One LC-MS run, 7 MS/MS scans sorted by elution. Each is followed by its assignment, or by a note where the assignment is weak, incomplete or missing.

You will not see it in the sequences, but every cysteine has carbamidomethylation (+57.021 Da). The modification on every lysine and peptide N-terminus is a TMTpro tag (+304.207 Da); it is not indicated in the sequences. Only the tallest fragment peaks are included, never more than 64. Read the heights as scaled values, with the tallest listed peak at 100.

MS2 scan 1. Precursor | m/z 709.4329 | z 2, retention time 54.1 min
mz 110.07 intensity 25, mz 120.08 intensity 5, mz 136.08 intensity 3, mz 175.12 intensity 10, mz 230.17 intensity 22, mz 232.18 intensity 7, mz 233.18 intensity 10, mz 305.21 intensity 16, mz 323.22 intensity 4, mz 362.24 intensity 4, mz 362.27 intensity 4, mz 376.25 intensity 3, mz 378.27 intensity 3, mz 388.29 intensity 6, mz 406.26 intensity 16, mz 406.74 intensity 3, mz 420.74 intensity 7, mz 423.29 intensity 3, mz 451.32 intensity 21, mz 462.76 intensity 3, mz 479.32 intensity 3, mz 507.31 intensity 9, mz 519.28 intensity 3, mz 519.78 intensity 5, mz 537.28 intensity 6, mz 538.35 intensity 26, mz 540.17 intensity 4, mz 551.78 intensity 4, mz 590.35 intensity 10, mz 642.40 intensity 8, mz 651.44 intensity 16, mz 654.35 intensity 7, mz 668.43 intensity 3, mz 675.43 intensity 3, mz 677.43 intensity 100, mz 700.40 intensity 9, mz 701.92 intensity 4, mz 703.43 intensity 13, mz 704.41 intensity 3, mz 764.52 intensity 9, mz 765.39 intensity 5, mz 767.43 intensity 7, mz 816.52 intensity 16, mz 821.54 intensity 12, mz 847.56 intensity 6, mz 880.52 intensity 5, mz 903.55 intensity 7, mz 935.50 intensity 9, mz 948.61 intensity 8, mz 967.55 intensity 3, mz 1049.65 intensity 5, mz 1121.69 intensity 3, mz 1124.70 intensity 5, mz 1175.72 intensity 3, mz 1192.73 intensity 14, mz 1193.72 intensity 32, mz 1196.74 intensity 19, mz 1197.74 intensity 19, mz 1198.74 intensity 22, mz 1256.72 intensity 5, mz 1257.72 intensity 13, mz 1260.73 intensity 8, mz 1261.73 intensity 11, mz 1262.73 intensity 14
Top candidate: TTM[+15.9949]LLSK
Reliability: confident
Elemental formula: C50[13C]14H114N10[15N]4O18S; Monoisotopic mass: 1416.8507 Da; Explained intensity: 45%; Taxon: Homo sapiens
Fragment ions: 677.43 prec-CH4SO^2+ | 538.35 y2 | 451.32 y1 | 406.26 b1 | 651.44 y3 | 305.21 tag ion | 816.52 b5-CH4SO | 703.43 b4-CH4SO | 590.35 b3-CH4SO | 507.31 b2 | 764.52 y4 | 948.61 y6-CH4SO | 767.43 b4 | 903.55 b6-CH4SO | 654.35 b3 | 847.56 y5-CH4SO | 880.52 b5 | 479.32 a2 | 378.27 a1 | 967.55 b6

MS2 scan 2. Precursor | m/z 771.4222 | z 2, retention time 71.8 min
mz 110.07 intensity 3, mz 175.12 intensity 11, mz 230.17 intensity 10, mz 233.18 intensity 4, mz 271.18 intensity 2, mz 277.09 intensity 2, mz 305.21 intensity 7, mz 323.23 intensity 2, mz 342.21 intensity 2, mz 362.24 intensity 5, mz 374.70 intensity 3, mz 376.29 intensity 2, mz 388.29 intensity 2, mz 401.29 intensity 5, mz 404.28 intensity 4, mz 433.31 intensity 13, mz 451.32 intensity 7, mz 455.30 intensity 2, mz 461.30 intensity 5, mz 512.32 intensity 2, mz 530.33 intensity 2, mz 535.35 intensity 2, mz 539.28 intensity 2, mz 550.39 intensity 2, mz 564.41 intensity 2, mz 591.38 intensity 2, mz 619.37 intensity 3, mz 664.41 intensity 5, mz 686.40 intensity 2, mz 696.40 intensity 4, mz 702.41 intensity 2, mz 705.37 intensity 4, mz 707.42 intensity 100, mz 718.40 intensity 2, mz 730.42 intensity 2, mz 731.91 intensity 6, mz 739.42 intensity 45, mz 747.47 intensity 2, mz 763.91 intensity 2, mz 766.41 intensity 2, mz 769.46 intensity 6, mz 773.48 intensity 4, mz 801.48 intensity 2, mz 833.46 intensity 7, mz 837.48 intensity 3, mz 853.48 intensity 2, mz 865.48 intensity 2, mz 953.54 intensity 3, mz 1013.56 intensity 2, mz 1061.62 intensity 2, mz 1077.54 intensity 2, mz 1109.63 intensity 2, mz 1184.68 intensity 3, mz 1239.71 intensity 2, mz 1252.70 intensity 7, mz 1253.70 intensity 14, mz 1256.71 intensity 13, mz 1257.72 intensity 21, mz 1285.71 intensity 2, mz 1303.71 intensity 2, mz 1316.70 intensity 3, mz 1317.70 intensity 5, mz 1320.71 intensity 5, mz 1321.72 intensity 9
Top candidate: GVGTM[+15.9949]VM[+15.9949]ELIR
Reliability: fairly confident
Elemental formula: C59[13C]7H117N15[15N]2O20S2; Monoisotopic mass: 1540.8278 Da; Explained intensity: 28%; Taxon: Influenza A
Fragment ions: 739.42 prec-CH4SO^2+ | 433.31 a2 | 175.12 y1 | 305.21 tag ion | 362.24 b1 | 401.29 y3 | 461.30 b2 | 837.48 a6 | 619.37 b4 | 766.41 b5 | 702.41 b5-CH4SO | 801.48 b6-CH4SO | 530.33 y4 | 591.38 a4 | 512.32 y4-H2O | 865.48 b6 | 271.18 y2-NH3

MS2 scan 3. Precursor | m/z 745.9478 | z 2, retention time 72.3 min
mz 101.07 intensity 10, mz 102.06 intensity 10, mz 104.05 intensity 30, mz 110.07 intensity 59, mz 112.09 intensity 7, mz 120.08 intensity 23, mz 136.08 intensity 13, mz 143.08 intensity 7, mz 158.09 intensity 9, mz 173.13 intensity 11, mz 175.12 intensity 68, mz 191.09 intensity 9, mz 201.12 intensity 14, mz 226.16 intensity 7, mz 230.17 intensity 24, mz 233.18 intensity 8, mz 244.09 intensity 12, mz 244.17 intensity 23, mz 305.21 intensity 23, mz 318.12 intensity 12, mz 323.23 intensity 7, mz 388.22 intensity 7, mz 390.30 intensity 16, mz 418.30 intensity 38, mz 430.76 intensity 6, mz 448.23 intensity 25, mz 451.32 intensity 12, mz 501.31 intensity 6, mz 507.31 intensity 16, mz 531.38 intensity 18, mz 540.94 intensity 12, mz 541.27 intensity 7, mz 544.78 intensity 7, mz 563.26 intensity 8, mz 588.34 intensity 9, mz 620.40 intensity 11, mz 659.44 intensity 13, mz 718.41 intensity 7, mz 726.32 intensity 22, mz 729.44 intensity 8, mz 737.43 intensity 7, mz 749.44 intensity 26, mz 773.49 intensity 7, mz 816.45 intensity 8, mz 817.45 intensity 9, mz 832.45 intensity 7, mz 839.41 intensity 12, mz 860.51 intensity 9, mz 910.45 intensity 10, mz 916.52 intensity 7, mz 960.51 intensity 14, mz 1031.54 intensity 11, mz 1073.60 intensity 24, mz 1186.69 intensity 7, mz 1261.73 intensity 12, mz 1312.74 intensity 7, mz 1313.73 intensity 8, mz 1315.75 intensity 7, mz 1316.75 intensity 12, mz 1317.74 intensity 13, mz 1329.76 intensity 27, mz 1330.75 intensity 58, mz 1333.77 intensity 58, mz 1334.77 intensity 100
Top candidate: LIQNSITIER
Reliability: tentative
Next best: LIQNSLTIER - tentative
Leucine and isoleucine cannot be told apart here.
Fragment ions, taking the likeliest candidate: 175.12 y1 | 418.30 b1 | 1073.60 y9 | 305.21 tag ion | 531.38 b2 | 390.30 a1 | 960.51 y8 | 659.44 b3 | 101.07 Q immonium | 102.06 E immonium | 158.09 y1-NH3 | 860.51 b5 | 773.49 b4 | 112.09 R-NH3 immonium | 718.41 y6 | 832.45 y7 | 737.43 prec-NH3^2+

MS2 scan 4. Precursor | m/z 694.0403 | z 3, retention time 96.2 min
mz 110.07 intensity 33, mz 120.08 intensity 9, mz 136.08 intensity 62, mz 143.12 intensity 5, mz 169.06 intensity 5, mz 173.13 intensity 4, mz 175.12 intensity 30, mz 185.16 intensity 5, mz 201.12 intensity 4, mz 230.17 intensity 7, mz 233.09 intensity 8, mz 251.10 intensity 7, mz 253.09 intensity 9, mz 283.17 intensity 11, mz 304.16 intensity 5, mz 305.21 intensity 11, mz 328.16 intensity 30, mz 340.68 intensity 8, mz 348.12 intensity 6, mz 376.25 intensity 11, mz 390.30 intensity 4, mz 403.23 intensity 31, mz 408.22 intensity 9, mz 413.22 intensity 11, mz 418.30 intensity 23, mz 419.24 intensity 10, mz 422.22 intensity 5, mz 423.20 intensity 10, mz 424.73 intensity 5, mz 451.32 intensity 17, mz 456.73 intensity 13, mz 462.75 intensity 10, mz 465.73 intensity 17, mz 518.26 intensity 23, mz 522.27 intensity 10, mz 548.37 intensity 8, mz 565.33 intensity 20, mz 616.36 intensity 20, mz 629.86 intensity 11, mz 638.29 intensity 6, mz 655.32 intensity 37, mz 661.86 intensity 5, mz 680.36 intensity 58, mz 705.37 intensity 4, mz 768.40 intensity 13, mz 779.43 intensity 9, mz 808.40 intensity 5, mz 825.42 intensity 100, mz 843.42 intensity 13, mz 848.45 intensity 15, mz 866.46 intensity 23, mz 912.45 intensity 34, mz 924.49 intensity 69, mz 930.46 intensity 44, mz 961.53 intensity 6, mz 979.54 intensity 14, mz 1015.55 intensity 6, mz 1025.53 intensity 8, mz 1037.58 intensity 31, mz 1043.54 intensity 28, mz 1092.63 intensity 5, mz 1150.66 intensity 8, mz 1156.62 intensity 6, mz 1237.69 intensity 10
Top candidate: LM[+15.9949]DYSLLVGIHDVER
Reliability: confident
Elemental formula: C86[13C]7H151N21[15N]2O28S; Monoisotopic mass: 2079.0995 Da; Explained intensity: 81%; Taxon: Homo sapiens
Fragment ions: 825.42 y7 | 924.49 y8 | 136.08 Y immonium | 680.36 b3 | 930.46 b5 | 655.32 y5 | 912.45 b5-H2O | 110.07 H immonium | 1037.58 y9 | 403.23 y3 | 175.12 y1 | 328.16 y5^2+ | 1043.54 b6 | 518.26 y4 | 866.46 b5-CH4SO | 418.30 b1 | 616.36 b3-CH4SO | 565.33 b2 | 979.54 b6-CH4SO | 768.40 y6 | 843.42 b4 | 305.21 tag ion | 413.22 y7^2+ | 423.20 int GIHD | 462.75 y8^2+ | 1237.69 y11 | 253.09 int HD | 779.43 b4-CH4SO | 233.09 int YS-H2O | 1025.53 b6-H2O | 1150.66 y10 | 251.10 int YS | 1156.62 b7 | 638.29 y5-NH3 | 1015.55 a6 | 304.16 y2 | 808.40 y7-NH3 | 1092.63 b7-CH4SO | 201.12 int SL | 390.30 a1 | 173.13 int SL-CO

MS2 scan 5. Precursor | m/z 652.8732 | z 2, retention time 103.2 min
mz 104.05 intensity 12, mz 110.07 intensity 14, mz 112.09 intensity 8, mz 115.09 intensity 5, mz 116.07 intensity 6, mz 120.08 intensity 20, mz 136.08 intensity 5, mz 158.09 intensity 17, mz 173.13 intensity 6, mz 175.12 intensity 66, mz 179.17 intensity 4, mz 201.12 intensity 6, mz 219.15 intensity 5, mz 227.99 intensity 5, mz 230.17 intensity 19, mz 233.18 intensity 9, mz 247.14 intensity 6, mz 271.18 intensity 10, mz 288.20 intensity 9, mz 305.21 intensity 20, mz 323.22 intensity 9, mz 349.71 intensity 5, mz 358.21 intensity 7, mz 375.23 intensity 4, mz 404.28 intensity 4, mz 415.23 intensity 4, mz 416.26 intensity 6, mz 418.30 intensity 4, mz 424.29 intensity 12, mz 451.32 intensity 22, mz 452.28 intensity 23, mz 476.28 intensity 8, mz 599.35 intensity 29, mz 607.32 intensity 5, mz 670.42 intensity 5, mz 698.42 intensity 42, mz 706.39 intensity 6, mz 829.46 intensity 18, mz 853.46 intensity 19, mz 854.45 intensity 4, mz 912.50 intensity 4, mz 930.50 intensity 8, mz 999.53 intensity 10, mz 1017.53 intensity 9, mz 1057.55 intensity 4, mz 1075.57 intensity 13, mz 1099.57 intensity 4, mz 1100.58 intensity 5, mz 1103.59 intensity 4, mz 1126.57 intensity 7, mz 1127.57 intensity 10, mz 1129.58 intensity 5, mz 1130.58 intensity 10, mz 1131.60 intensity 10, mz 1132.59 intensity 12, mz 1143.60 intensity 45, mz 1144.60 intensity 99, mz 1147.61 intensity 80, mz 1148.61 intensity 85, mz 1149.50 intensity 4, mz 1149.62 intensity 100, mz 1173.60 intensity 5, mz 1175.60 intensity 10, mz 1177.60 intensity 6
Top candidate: FFVMTSLR
Reliability: confident
Elemental formula: C55[13C]7H98N12[15N]2O14S; Monoisotopic mass: 1303.7283 Da; Explained intensity: 36%; Taxon: Homo sapiens
Fragment ions: 175.12 y1 | 698.42 b3 | 599.35 b2 | 452.28 b1 | 305.21 tag ion | 120.08 F immonium | 853.46 y7 | 829.46 b4 | 158.09 y1-NH3 | 424.29 a1 | 104.05 M immonium | 271.18 y2-NH3 | 999.53 b6-H2O | 288.20 y2 | 1017.53 b6 | 930.50 b5 | 112.09 R-NH3 immonium | 476.28 y4 | 358.21 y3-NH3 | 706.39 y6 | 607.32 y5 | 670.42 a3 | 912.50 b5-H2O | 375.23 y3

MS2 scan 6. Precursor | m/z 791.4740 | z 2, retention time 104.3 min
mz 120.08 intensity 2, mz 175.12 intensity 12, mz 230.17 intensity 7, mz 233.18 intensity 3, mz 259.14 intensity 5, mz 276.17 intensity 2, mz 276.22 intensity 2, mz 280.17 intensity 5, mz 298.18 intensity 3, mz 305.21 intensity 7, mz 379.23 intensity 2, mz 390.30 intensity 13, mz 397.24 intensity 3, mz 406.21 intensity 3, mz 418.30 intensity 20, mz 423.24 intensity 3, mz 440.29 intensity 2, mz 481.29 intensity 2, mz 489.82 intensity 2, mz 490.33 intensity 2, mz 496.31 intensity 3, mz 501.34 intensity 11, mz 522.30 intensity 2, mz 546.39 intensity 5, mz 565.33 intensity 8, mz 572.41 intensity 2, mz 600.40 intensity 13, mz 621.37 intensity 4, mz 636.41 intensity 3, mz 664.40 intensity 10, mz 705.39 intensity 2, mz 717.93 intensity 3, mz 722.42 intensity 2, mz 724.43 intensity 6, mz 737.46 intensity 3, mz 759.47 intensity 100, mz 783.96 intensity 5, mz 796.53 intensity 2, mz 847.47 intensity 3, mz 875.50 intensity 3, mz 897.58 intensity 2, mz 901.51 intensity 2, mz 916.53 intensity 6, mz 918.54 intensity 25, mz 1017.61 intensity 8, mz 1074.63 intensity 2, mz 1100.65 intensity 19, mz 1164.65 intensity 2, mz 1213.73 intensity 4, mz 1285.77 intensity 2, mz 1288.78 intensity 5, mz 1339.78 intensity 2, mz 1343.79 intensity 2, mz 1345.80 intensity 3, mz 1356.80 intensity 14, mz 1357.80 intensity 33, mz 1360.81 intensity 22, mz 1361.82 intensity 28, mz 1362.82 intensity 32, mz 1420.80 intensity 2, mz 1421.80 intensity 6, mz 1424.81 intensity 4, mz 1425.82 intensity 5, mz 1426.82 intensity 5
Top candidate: LM[+15.9949]VPVTVVFTR
Reliability: confident
Elemental formula: C67[13C]7H125N15[15N]2O18S; Monoisotopic mass: 1580.9285 Da; Explained intensity: 57%; Taxon: Homo sapiens
Fragment ions: 759.47 prec-CH4SO^2+ | 918.54 y8 | 418.30 b1 | 1100.65 y10-CH4SO | 390.30 a1 | 600.40 b3-CH4SO | 175.12 y1 | 501.34 b2-CH4SO | 664.40 b3 | 565.33 b2 | 1017.61 y9 | 305.21 tag ion | 1288.78 b9-H2O | 259.14 y2-NH3 | 280.17 int PVT-H2O | 621.37 y5 | 406.21 y3-NH3 | 496.31 int PVTVV | 397.24 int VPVT | 423.24 y3 | 298.18 int PVT | 636.41 a3 | 522.30 y4 | 705.39 y6-NH3 | 1164.65 y10 | 901.51 y8-NH3 | 897.58 b6-CH4SO | 276.17 y2 | 796.53 b5-CH4SO | 120.08 F immonium | 722.42 y6

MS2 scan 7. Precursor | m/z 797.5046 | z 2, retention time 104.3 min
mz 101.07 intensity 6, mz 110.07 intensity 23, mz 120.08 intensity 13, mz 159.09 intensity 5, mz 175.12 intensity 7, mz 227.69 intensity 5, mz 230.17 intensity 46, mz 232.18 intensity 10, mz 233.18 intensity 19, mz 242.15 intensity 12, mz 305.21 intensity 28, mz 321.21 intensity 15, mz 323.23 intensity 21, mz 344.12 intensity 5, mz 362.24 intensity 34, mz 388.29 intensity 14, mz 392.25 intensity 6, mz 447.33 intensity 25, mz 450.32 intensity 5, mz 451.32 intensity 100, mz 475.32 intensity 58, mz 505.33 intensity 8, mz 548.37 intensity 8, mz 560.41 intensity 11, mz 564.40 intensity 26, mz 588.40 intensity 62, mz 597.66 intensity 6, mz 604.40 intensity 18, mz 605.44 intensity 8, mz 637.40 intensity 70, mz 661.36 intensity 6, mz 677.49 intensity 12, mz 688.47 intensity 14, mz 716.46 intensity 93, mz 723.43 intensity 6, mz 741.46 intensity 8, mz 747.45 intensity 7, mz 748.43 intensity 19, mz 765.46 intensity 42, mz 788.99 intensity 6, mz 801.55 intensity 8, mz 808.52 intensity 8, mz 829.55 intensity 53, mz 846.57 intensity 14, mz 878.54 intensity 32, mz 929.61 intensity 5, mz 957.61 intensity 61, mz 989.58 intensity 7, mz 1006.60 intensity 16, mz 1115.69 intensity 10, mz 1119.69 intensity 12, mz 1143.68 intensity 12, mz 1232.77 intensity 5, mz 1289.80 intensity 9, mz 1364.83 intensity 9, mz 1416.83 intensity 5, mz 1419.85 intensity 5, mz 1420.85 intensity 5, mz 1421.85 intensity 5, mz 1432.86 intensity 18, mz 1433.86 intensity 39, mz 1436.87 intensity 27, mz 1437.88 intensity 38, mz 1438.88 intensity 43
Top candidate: GLLQLQWK
Reliability: confident
Elemental formula: C63[13C]14H126N14[15N]4O17; Monoisotopic mass: 1592.9899 Da; Explained intensity: 61%; Taxon: Homo sapiens
Fragment ions: 451.32 y1 | 716.46 b4 | 637.40 y2 | 588.40 b3 | 957.61 b6 | 475.32 b2 | 829.55 b5 | 765.46 y3 | 362.24 b1 | 878.54 y4 | 305.21 tag ion | 447.33 a2 | 748.43 y3-NH3 | 1006.60 y5 | 688.47 a4 | 1143.68 b7 | 242.15 int LQ | 1119.69 y6 | 560.41 a3 | 1115.69 a7 | 801.55 a5 | 989.58 y5-NH3 | 747.45 y3-H2O | 101.07 Q immonium | 788.99 prec-NH3^2+ | 929.61 a6 | 1232.77 y7 | 159.09 W immonium

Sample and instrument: Proteins were cut into peptides with trypsin. Peptides were fragmented with HCD.